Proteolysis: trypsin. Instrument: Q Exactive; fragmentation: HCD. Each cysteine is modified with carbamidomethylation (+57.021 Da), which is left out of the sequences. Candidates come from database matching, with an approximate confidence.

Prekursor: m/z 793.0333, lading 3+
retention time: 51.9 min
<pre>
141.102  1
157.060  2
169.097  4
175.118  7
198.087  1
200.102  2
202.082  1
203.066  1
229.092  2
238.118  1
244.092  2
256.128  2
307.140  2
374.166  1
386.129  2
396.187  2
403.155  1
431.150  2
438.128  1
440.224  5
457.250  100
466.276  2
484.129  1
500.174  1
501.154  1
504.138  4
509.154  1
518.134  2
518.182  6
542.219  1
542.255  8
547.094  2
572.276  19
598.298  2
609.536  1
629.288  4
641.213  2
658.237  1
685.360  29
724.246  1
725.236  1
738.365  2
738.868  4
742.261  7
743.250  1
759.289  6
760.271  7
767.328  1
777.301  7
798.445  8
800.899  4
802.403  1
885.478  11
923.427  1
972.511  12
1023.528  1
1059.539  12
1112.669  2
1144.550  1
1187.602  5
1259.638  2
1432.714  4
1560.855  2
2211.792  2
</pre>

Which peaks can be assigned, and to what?
175.12 (y1), 457.25 (y4), 572.28 (y5), 685.36 (y6), 798.45 (y7), 885.48 (y8), 972.51 (y9), 1059.54 (y10), 1187.60 (y11), 800.90 (y16^2), 203.07 (b2), 431.15 (b4), 518.18 (b5), 777.30 (b8), 440.22 (y4-NH3), 500.17 (b5-H2O), 501.15 (b5-NH3), 658.24 (b7-H2O), 759.29 (b8-H2O), 760.27 (b8-NH3), 403.16 (a4), 141.10 (internal PA-CO), 169.10 (internal PA), 200.10 (internal AQ), 202.08 (internal SN), 229.09 (internal NN), 238.12 (internal PAS-H2O), 256.13 (internal PAS), 374.17 (internal SSAQ), 542.26 (internal PASSAQ)

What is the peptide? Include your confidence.
- DSNNSSATPASSAQSSSILDPANR	very strong, 99%

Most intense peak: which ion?
That's y4 at m/z 457.250, in other words the last 4 residues (PANR), charge 1+.